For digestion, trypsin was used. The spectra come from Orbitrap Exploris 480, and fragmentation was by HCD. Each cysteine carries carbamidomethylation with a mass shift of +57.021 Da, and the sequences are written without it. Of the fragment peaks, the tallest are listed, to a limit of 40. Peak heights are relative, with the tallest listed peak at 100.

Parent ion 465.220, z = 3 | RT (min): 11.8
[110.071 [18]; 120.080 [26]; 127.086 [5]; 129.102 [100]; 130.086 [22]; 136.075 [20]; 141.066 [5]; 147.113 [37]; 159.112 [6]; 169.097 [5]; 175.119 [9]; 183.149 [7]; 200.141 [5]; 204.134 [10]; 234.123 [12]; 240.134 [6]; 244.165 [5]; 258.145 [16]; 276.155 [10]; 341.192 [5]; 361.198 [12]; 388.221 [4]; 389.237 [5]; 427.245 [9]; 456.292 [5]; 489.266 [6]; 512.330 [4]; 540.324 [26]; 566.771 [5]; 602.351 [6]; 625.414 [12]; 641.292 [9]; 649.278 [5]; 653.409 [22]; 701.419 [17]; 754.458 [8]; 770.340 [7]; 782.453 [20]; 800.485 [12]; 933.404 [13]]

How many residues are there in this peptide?
Length: 12 residues.

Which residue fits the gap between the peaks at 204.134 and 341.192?
That is a gap of 137.058, so it matches histidine (H) (residue mass 137.059).

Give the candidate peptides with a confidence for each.
NFAKYEGNEHGK (confident, 99%)

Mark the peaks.
110.07: Imm-H
120.08: Imm-F
129.10: y1-18
130.09: y1-17
136.08: Imm-Y
147.11: y1
204.13: y2
234.12: a2
341.19: y3
566.77: y10^2
770.34: y7
933.40: y8

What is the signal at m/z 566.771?
The ion observed at m/z 566.771 is y10^2. It represents the last 10 residues (AKYEGNEHGK), charge 2+.

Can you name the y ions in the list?
y1, y2, y3, y7, y8 and y10.